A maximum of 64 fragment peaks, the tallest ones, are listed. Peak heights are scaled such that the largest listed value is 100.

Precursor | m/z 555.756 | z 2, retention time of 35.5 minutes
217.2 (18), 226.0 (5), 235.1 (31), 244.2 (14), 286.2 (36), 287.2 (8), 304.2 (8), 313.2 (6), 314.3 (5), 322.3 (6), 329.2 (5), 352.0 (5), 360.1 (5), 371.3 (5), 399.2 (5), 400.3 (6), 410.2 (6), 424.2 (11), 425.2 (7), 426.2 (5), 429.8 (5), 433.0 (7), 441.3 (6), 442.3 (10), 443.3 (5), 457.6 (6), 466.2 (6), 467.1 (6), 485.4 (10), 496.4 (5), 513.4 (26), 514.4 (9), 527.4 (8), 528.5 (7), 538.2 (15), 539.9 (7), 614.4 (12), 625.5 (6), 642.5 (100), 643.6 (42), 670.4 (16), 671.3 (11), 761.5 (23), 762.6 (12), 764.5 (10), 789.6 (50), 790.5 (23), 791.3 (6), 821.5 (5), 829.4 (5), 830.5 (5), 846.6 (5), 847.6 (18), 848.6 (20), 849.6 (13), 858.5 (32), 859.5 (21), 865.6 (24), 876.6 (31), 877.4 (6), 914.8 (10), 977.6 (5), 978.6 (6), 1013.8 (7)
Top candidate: RENLEFSTD
Chance of being right: 99%
Formula: C46H71N13O19
Intensity explained: 58%
Measured neutral mass: 1109.497 Da
Peptide ends: one end was not made by the enzyme
Stretches of unproven order: R1-E2
Interpreted peaks:
  217.2 y(2)-18
  235.1 y(2)
  286.2 b(2)
  304.2 y(3)-18
  322.3 y(3)
  400.3 b(3)
  485.4 a(4)
  496.4 b(4)-17
  513.4 b(4)
  514.4 b(4) 13C
  614.4 a(5)
  625.5 b(5)-17
  642.5 b(5)
  643.6 b(5) 13C
  761.5 a(6)
  789.6 b(6)
  790.5 b(6) 13C
  848.6 a(7)
  858.5 b(7)-18
  876.6 b(7)
  977.6 b(8)

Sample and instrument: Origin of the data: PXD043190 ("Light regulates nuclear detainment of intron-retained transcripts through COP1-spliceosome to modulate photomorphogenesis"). Sample from Arabidopsis thaliana. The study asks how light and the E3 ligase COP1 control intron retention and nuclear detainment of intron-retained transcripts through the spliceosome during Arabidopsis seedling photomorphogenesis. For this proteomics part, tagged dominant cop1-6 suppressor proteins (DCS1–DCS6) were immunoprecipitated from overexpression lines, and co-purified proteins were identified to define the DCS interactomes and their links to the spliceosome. Experimental condition: genotype: DCS4 overexpression (Flag tag); treatment: immunoprecipitation bait DCS4 (Flag tag). Proteins were cut into peptides with trypsin. The fragmentation method was HCD, and the measurements were made on Orbitrap Fusion. Fragment m/z values are accurate only to about 0.5.